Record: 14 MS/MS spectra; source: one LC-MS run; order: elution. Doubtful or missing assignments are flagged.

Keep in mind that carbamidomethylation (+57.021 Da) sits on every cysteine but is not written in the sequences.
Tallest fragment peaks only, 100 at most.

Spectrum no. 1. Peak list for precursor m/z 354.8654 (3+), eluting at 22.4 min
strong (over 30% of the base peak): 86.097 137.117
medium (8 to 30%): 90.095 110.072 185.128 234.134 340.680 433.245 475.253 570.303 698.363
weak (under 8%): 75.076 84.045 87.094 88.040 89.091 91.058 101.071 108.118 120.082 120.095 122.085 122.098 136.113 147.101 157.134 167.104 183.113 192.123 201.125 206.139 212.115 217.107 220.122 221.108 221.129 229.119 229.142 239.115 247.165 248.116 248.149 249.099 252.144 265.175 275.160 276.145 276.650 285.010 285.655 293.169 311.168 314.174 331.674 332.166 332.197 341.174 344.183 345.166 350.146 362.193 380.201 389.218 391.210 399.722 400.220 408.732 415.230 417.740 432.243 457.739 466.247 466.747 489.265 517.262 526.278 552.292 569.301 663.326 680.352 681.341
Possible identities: {"LDK(+8)QHTFR(+10)": 0.99}
Backbone bonds with an ion: 7 of 7; Precursor neutral mass: 1061.574 Da; Order not shown by the fragments: none
Peaks accounted for: 84.045 is imm. Q-NH3, 86.097 is imm. L/I, 88.040 is imm. D, 101.071 is imm. Q, 110.072 is imm. H, 120.082 is imm. F, 185.128 is y(1), 201.125 is a(2), 229.119 is b(2), 239.115 is HT internal, 252.144 is DK(+8) internal, 265.175 is K(+8)Q internal, 276.650 is y(4)-H2O²⁺, 285.655 is y(4)²⁺, 332.197 is y(2), 340.680 is y(5)-H2O²⁺, 341.174 is y(5)-NH3²⁺, 380.201 is DK(+8)Q internal, 408.732 is y(6)-H2O²⁺, 415.230 is y(3)-H2O, 417.740 is y(6)²⁺, 433.245 is y(3), 466.247 is y(7)-H2O²⁺, 466.747 is y(7)-H2O²⁺ isotope, 475.253 is y(7)²⁺, 517.262 is DK(+8)QH internal, 552.292 is y(4)-H2O, 570.303 is y(4), 680.352 is y(5)-H2O, 681.341 is y(5)-NH3, 698.363 is y(5)

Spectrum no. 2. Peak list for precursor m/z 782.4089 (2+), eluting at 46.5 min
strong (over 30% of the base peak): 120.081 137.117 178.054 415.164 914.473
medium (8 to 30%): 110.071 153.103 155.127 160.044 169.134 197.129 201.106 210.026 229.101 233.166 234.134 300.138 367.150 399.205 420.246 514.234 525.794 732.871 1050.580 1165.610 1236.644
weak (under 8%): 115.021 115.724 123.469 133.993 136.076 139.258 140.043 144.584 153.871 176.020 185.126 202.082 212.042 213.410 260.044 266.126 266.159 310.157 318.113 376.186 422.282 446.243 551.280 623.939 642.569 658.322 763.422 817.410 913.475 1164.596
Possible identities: {"VPMADK(+8)PGNTVNFR(+10)": 0.99}
Backbone bonds with an ion: 9 of 13; Precursor neutral mass: 1562.803 Da; Order not shown by the fragments: G8-V11, N12-F13
Peaks accounted for: 120.081 is imm. F, 169.134 is a(2), 185.126 is y(1), 197.129 is b(2), 201.106 is PM-CO internal, 229.101 is PM internal, 300.138 is PMA internal, 310.157 is b(3)-H2O, 318.113 is MAD internal, 399.205 is b(4), 415.164 is PMAD internal, 446.243 is y(3), 514.234 is b(5), 525.794 is y(9)²⁺, 551.280 is b(11)-NH3²⁺, 732.871 is y(13)²⁺, 817.410 is y(7), 914.473 is y(8), 1050.580 is y(9), 1165.610 is y(10), 1236.644 is y(11)

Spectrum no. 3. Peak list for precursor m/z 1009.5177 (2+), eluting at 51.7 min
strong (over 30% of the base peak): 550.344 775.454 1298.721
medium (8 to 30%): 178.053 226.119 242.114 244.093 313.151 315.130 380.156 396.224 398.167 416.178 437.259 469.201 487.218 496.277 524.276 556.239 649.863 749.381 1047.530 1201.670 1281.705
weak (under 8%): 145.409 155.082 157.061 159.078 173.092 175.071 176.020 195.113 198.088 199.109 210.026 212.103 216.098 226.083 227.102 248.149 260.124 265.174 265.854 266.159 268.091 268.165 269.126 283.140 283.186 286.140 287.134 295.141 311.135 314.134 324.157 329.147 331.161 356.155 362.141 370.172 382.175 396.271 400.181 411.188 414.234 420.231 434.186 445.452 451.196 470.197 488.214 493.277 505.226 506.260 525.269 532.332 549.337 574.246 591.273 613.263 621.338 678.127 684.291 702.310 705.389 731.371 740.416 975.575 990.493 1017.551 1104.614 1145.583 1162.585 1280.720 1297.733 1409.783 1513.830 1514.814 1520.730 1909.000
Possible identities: {"SSSATASQPPESLPQPGLQK(+8)": 0.99}
Backbone bonds with an ion: 11 of 19; Precursor neutral mass: 2017.021 Da; Order not shown by the fragments: S3-T5, S7-Q8, S12-L13, P14-Q15, P16-G17, Q19-K20
Peaks accounted for: 155.082 is PG internal, 157.061 is b(2)-H2O, 159.078 is SA internal, 173.092 is AT internal, 175.071 is b(2), 195.113 is PP internal, 198.088 is SQ-H2O internal, 199.109 is PE-CO internal, 216.098 is SQ internal, 226.119 is QP internal, 227.102 is PE internal, 242.114 is SAT-H2O internal, 244.093 is b(3)-H2O, 260.124 is SAT internal, 265.174 is y(2)-H2O, 266.159 is y(2)-NH3, 268.165 is PGL internal, 269.126 is ASQ-H2O internal, 283.140 is QPG internal, 283.186 is y(2), 287.134 is ASQ internal, 295.141 is SQP-H2O internal, 313.151 is SQP internal, 314.134 is PES internal, 315.130 is b(4)-H2O, 324.157 is PPE internal, 331.161 is SATA internal, 396.224 is QPGL internal, 396.271 is y(3), 411.188 is PPES internal, 416.178 is b(5)-H2O, 434.186 is b(5), 487.218 is b(6)-H2O, 493.277 is PQPGL internal, 505.226 is b(6), 524.276 is PPESL internal, 550.344 is y(5), 574.246 is b(7)-H2O, 621.338 is PQPGLQ internal, 649.863 is y(12)²⁺, 702.310 is b(8)-H2O, 775.454 is y(7), 975.575 is y(9), 1104.614 is y(10), 1201.670 is y(11), 1280.720 is y(12)-H2O, 1281.705 is y(12)-NH3, 1298.721 is y(12)

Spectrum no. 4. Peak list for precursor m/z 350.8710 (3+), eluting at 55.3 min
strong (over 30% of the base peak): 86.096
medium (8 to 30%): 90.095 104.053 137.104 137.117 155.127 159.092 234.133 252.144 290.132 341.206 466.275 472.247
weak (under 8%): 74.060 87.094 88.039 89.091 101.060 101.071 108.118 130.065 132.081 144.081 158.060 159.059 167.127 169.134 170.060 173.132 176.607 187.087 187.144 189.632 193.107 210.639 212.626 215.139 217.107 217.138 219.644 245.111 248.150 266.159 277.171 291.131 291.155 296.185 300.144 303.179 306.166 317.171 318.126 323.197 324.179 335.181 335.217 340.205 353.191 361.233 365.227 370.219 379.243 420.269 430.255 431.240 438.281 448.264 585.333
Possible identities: {"DK(+8)TIIMWK(+8)": 0.99}
Backbone bonds with an ion: 6 of 7; Precursor neutral mass: 1049.591 Da; Order not shown by the fragments: D1-K2
Peaks accounted for: 74.060 is imm. T, 86.096 is imm. L/I, 88.039 is a(1), 104.053 is imm. M, 137.117 is y(1)-H2O, 155.127 is y(1), 159.092 is imm. W, 187.144 is TI-CO internal, 215.139 is TI internal, 234.133 is b(2)-H2O, 252.144 is b(2), 290.132 is MW-CO internal, 318.126 is MW internal, 323.197 is y(2)-H2O, 324.179 is y(2)-NH3, 335.181 is b(3)-H2O, 341.206 is y(2), 353.191 is b(3), 438.281 is a(4), 448.264 is b(4)-H2O, 466.275 is b(4), 472.247 is y(3), 585.333 is y(4)

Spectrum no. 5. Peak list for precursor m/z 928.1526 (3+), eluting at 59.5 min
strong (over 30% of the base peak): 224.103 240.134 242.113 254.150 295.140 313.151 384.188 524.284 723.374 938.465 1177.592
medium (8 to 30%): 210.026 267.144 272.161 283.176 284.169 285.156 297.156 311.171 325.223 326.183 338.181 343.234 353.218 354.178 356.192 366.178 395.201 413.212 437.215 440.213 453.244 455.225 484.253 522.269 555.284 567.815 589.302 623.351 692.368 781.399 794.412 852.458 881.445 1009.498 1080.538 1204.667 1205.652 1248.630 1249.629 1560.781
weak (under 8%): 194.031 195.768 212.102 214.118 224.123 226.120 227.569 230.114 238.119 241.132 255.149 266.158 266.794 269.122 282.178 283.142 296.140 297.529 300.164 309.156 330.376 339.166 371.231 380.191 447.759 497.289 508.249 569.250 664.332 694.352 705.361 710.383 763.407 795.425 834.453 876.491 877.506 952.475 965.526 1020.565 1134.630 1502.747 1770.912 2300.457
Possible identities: {"LASVPAGGAVAVSAAPGSAAPAAGSAPAAAEEK(+8)": 0.90}
Backbone bonds with an ion: 15 of 32; Precursor neutral mass: 2781.436 Da; Order not shown by the fragments: L1-S3, P5-A15, P16-A19, P27-A28, E32-K33
Peaks accounted for: 212.102 is SAA-H2O internal, 214.118 is AAA internal, 224.103 is PGS-H2O internal, 226.120 is PAG internal, 230.114 is SAA internal, 240.134 is AAP internal, 242.113 is PGS internal, 254.150 is b(3)-H2O, 266.158 is y(2)-H2O, 267.144 is y(2)-NH3, 272.161 is b(3), 283.142 is PAGG internal, 284.169 is y(2), 285.156 is GGAV internal, 297.156 is AAPG internal, 311.171 is AAPA internal, 313.151 is APGS internal, 343.234 is a(4), 353.218 is b(4)-H2O, 354.178 is PAGGA internal, 371.231 is b(4), 384.188 is PGSAA internal, 395.201 is y(3)-H2O, 413.212 is y(3), 440.213 is PAAAE internal, 453.244 is PAGGAV internal, 455.225 is PAAGSA internal, 484.253 is y(4), 555.284 is y(5), 589.302 is y(13)²⁺, 705.361 is y(7)-H2O, 723.374 is y(7), 794.412 is y(8), 876.491 is b(11)-H2O, 881.445 is y(9), 938.465 is y(10), 1009.498 is y(11), 1080.538 is y(12), 1177.592 is y(13), 1204.667 is b(15)-H2O, 1248.630 is y(14), 1249.629 is y(14) isotope, 1560.781 is y(18)

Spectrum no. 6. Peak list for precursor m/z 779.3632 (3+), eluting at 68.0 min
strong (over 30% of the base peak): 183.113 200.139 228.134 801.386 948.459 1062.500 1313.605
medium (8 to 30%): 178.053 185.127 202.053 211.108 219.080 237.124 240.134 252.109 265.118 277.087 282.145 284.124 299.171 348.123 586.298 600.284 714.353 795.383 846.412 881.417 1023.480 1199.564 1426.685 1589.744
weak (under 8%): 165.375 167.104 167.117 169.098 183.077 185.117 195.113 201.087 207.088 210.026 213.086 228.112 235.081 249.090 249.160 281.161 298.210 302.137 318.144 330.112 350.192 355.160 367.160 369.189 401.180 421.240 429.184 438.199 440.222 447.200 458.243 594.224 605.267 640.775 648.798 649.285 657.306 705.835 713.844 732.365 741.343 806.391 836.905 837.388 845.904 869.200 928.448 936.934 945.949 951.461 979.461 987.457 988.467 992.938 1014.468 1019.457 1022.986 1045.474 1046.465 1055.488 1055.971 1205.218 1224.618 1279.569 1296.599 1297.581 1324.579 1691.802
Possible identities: {"NLAM(ox)EATYINHNFSQQCLR(+10)": 0.99}
Backbone bonds with an ion: 17 of 18; Precursor neutral mass: 2335.068 Da; Order not shown by the fragments: N1-L2
Peaks accounted for: 167.117 is y(1)-H2O, 183.077 is EA-H2O internal, 185.127 is y(1), 200.139 is a(2), 201.087 is EA internal, 211.108 is b(2)-NH3, 219.080 is AM(ox) internal, 228.134 is b(2), 237.124 is TY-CO internal, 249.090 is M(ox)E-CO internal, 252.109 is NH internal, 265.118 is TY internal, 277.087 is M(ox)E internal, 281.161 is b(3)-H2O, 282.145 is b(3)-NH3, 284.124 is EAT-H2O internal, 298.210 is y(2), 299.171 is b(3), 302.137 is EAT internal, 330.112 is AM(ox)E-H2O internal, 348.123 is AM(ox)E internal, 429.184 is b(4)-NH3, 458.243 is y(3), 586.298 is y(4), 600.284 is y(9)²⁺, 648.798 is y(10)-NH3²⁺, 657.306 is y(10)²⁺, 713.844 is y(11)²⁺, 714.353 is y(5), 795.383 is y(12)²⁺, 801.386 is y(6), 836.905 is y(13)-H2O²⁺, 837.388 is y(13)-NH3²⁺, 845.904 is y(13)²⁺, 881.417 is y(14)²⁺, 936.934 is y(15)-H2O²⁺, 945.949 is y(15)²⁺, 948.459 is y(7), 987.457 is y(16)-CH4SO²⁺, 1019.457 is y(16)²⁺, 1023.480 is b(9), 1045.474 is y(8)-NH3, 1046.465 is y(17)-NH3²⁺, 1062.500 is y(8), 1199.564 is y(9), 1296.599 is y(10)-NH3, 1313.605 is y(10), 1426.685 is y(11), 1589.744 is y(12)

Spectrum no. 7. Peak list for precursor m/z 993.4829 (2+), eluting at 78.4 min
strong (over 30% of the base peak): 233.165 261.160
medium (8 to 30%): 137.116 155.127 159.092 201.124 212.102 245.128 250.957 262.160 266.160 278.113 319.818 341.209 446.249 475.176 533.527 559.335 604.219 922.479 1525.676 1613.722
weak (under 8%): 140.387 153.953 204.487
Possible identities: {"LFLSDGNTSEFTDIYQK(+8)": 0.90}
Backbone bonds with an ion: 6 of 16; Precursor neutral mass: 1984.951 Da; Order not shown by the fragments: L1-F2, L3-S4, D5-E10, F11-D13, Y15-Q16
Peaks accounted for: 137.116 is y(1)-H2O, 155.127 is y(1), 201.124 is LS internal, 233.165 is a(2), 261.160 is b(2), 266.160 is y(2)-NH3, 446.249 is y(3), 559.335 is y(4), 922.479 is y(7), 1525.676 is y(13)

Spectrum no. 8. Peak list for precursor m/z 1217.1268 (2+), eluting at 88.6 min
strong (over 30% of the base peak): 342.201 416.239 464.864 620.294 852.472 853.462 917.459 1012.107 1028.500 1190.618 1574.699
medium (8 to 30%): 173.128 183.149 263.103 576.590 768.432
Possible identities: {"LLDFGSLSNLQVTQPTVGM(ox)NFK(+8)": 0.60}
Precursor neutral mass: 2432.239 Da
Peaks accounted for: 263.103 is DF internal, 342.201 is b(3), 416.239 is y(3), 620.294 is y(5), 853.462 is y(8)-CH4SO, 917.459 is y(8), 1028.500 is y(9)-NH3

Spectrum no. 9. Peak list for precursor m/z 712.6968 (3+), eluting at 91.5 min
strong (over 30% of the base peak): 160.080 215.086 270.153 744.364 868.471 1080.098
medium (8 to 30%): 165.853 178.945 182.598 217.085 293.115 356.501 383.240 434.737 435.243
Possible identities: {"MTLDTLSIYETPSMGLLDK(+8)": 0.60}
Precursor neutral mass: 2135.069 Da
Peaks accounted for: 215.086 is b(2)-H2O, 270.153 is y(2), 293.115 is YE internal, 383.240 is y(3), 434.737 is y(8)²⁺, 435.243 is y(8)²⁺ isotope, 744.364 is b(7)-H2O, 868.471 is y(8)

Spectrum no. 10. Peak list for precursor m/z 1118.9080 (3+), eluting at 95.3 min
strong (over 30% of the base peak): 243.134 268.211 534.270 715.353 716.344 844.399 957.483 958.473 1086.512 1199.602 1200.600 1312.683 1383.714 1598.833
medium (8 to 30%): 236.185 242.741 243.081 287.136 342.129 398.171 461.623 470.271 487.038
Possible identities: {"IVK(+8)PNGEK(+8)PDEFESGISQALLELEMNSDLK(+8)": 0.90}
Backbone bonds with an ion: 10 of 29; Precursor neutral mass: 3353.702 Da; Order not shown by the fragments: I1-I16, S17-Q18, M25-N26, S27-D28, L29-K30
Peaks accounted for: 236.185 is VK(+8) internal, 243.134 is LE internal, 268.211 is y(2), 287.136 is SQA internal, 342.129 is PDE internal, 470.271 is y(4), 715.353 is y(6), 844.399 is y(7), 957.483 is y(8), 1086.512 is y(9), 1199.602 is y(10), 1200.600 is y(10) isotope, 1312.683 is y(11), 1383.714 is y(12), 1598.833 is y(14)

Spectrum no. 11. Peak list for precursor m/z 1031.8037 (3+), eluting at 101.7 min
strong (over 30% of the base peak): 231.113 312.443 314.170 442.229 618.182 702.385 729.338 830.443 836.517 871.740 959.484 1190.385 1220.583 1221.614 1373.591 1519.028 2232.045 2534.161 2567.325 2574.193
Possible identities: {"FTLDCTHPVEDGIMDAANFEQFLQER(+10)": 0.60}
Precursor neutral mass: 3092.389 Da
Peaks accounted for: 231.113 is b(2)-H2O, 314.170 is y(2), 442.229 is y(3), 702.385 is y(5), 830.443 is y(6), 959.484 is y(7), 1220.583 is y(9)

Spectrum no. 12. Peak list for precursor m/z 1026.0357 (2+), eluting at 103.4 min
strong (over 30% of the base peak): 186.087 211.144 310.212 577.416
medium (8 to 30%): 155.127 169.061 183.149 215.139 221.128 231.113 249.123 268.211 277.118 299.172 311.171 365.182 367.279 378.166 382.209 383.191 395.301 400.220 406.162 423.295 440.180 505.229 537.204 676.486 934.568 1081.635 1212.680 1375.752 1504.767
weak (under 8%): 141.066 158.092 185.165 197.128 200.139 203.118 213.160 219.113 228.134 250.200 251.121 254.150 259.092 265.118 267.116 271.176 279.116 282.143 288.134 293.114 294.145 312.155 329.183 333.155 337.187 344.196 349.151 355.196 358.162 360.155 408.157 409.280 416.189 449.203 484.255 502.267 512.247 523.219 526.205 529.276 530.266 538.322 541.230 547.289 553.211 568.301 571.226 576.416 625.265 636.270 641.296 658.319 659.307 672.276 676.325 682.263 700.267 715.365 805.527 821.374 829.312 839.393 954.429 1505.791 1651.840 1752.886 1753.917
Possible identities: {"ANITFEYMFEEVPIVIK(+8)": 0.99}
Backbone bonds with an ion: 14 of 16; Precursor neutral mass: 2050.057 Da; Order not shown by the fragments: A1-N2, P13-I14
Peaks accounted for: 155.127 is y(1), 158.092 is a(2), 169.061 is b(2)-NH3, 183.149 is PI-CO internal, 185.165 is IV-CO internal, 186.087 is b(2), 197.128 is VP internal, 200.139 is NI-CO internal, 211.144 is PI internal, 213.160 is IV internal, 215.139 is IT internal, 221.128 is TF-CO internal, 228.134 is NI internal, 231.113 is TF-H2O internal, 249.123 is TF internal, 250.200 is y(2)-H2O, 251.121 is MF-CO internal, 259.092 is EE internal, 265.118 is EY-CO internal, 268.211 is y(2), 271.176 is a(3), 277.118 is FE internal, 279.116 is MF internal, 282.143 is b(3)-NH3, 293.114 is EY internal, 299.172 is b(3), 310.212 is VPI internal, 311.171 is NIT-H2O internal, 329.183 is NIT internal, 358.162 is EEV internal, 360.155 is TFE-H2O internal, 367.279 is y(3), 378.166 is TFE internal, 382.209 is b(4)-H2O, 383.191 is b(4)-NH3, 400.220 is b(4), 406.162 is FEE internal, 408.157 is MFE internal, 409.280 is VPIV internal, 423.295 is PIVI internal, 440.180 is FEY internal, 505.229 is FEEV internal, 529.276 is b(5)-H2O, 530.266 is b(5)-NH3, 537.204 is MFEE internal, 541.230 is TFEY internal, 547.289 is b(5), 571.226 is FEYM internal, 577.416 is y(5), 658.319 is b(6)-H2O, 659.307 is b(6)-NH3, 676.325 is b(6), 676.486 is y(6), 805.527 is y(7), 821.374 is b(7)-H2O, 839.393 is b(7), 934.568 is y(8), 1081.635 is y(9), 1212.680 is y(10), 1375.752 is y(11), 1504.767 is y(12), 1651.840 is y(13), 1752.886 is y(14)

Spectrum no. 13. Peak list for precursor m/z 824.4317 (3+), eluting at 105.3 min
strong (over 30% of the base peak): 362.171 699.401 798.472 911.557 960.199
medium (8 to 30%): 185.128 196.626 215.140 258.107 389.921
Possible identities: {"VFDWIEANLSEQQIVSNTLVR(+10)": 0.90}
Backbone bonds with an ion: 5 of 20; Precursor neutral mass: 2470.273 Da; Order not shown by the fragments: V1-D3, W4-Q13, S16-V20
Peaks accounted for: 185.128 is y(1), 215.140 is TL internal, 258.107 is EQ internal, 362.171 is b(3), 699.401 is y(6), 798.472 is y(7), 911.557 is y(8)

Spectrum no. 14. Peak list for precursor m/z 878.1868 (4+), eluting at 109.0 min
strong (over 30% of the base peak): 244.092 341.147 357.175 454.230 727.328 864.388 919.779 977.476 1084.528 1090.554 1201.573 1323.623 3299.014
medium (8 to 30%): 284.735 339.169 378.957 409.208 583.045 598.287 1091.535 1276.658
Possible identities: {"VSPNELILGWYATGHDITEHSVLIHEYYSR(+10)": 0.60}
Precursor neutral mass: 3508.718 Da
Peaks accounted for: 244.092 is NE internal, 339.169 is NEL-H2O internal, 341.147 is PNE internal, 357.175 is NEL internal, 454.230 is PNEL internal, 598.287 is y(4), 727.328 is y(5), 864.388 is y(6), 919.779 is y(23)³⁺, 977.476 is y(7), 1090.554 is y(8), 1276.658 is y(10)

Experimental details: The sample was obtained from Homo sapiens. The study identifies proteins bound to the translation initiation factor eIF4A1 in HEK293 cells. Lysates from unlabelled naive cells and heavy-labelled cells expressing SBP-tagged eIF4A1 were subjected to streptavidin pulldown and pooled for a single SILAC LC-MS/MS analysis. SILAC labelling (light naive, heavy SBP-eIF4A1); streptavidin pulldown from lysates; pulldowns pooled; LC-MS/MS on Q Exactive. The proteins underwent trypsin digestion. MS used: Q Exactive.